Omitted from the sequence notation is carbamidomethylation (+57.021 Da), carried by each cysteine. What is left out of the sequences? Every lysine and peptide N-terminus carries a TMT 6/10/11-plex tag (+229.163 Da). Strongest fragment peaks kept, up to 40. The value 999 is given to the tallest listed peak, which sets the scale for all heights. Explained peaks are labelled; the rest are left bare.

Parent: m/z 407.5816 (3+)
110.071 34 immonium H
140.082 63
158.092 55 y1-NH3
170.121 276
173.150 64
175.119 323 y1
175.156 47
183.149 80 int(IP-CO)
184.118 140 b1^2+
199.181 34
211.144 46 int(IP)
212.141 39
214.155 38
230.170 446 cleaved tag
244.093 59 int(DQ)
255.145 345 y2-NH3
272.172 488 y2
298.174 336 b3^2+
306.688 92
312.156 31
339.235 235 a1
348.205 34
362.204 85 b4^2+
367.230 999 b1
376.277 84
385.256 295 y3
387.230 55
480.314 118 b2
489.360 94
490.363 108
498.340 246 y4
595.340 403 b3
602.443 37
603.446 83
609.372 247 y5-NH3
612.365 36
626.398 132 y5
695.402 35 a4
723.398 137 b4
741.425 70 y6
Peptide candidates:
1. HLDQIIPR [99%]
Mods: only the fixed ones; Calculated mass: 1219.7240 Da; Precursor mass error: -0.8 ppm; Explained intensity: 81%; Bonds covered: 7 of 7; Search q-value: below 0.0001; Protein's organism: Homo sapiens; Neutral mass: 1219.723 Da; Residues whose order the peaks leave open: none

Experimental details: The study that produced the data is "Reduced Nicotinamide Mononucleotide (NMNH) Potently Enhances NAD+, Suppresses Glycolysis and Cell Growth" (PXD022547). The sample derives from Homo sapiens. The digest was prepared with trypsin. Acquired on Orbitrap Fusion Lumos with HCD.